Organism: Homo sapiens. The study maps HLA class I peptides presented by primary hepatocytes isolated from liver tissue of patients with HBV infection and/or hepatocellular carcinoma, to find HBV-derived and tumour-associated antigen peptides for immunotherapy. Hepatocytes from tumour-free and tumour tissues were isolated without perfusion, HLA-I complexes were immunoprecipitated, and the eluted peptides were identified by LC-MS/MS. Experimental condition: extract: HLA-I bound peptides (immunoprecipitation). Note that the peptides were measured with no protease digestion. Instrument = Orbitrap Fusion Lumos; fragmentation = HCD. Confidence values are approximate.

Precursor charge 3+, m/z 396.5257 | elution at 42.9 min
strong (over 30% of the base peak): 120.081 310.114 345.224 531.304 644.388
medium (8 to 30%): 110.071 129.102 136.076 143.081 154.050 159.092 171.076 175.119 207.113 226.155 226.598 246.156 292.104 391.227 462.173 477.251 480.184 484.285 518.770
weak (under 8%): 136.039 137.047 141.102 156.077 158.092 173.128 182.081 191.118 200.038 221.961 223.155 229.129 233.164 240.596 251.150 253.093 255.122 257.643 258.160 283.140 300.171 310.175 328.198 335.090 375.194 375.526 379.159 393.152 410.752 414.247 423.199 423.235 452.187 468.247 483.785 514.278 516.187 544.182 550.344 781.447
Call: SM[Oxidation]GDHLWVAR, 0.99
Modifications: oxidation on M2 | Protein match: Glutamine synthetase (GLUL, P15104) | Taxon: Homo sapiens | Observed mass: 1186.555 Da | Order taken from the database: S1-M2, G3-D4
Annotation:
m/z 531.304: y4
m/z 345.224: y3
m/z 644.388: y5
m/z 310.114: int. GDH
m/z 110.071: immonium H
m/z 175.119: y1
m/z 159.092: immonium W
m/z 246.156: y2
m/z 391.227: y6(2+)
m/z 477.251: y8(2+)
m/z 480.184: b5-CH4SO
m/z 171.076: b2-CH4SO
m/z 423.199: int. GDHL
m/z 229.129: y2-NH3
m/z 253.093: int. DH
m/z 158.092: y1-NH3
m/z 781.447: y6
m/z 544.182: b5
m/z 257.643: y4-NH3(2+)
m/z 251.150: int. HL
m/z 468.247: y8-H2O(2+)
m/z 223.155: int. HL-CO
m/z 375.526: precursor-CH4SO(3+) M+1
m/z 375.194: precursor-CH4SO(3+)
m/z 514.278: y4-NH3
m/z 328.198: y3-NH3
m/z 300.171: int. LW
m/z 516.187: a5